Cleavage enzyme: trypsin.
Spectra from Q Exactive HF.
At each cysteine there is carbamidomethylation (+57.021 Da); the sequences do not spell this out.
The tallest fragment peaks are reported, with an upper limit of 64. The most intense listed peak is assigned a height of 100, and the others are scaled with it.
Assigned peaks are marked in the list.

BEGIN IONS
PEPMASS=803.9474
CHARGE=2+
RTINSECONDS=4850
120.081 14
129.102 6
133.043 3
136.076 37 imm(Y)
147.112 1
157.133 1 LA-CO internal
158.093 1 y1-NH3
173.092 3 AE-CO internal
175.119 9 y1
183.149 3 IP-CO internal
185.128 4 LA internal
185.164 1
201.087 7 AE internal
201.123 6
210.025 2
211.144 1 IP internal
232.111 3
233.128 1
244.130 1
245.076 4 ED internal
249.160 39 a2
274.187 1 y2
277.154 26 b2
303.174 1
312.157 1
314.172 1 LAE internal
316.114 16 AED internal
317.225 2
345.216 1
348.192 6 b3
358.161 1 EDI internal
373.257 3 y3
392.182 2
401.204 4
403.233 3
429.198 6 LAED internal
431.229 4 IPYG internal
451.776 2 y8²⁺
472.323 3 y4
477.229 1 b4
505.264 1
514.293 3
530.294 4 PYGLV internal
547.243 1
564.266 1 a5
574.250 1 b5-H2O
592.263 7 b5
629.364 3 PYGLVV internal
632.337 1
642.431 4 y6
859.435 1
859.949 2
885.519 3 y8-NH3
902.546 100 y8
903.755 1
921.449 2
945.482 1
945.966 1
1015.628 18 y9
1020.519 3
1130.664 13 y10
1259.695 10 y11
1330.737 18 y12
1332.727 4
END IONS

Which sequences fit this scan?
YLAEDIPYGLVVVR [0.99]

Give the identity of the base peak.
The annotation at m/z 902.546 is y8, which stands for the last 8 residues (PYGLVVVR), charge 1+.

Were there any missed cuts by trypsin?
Missed cleavages: none.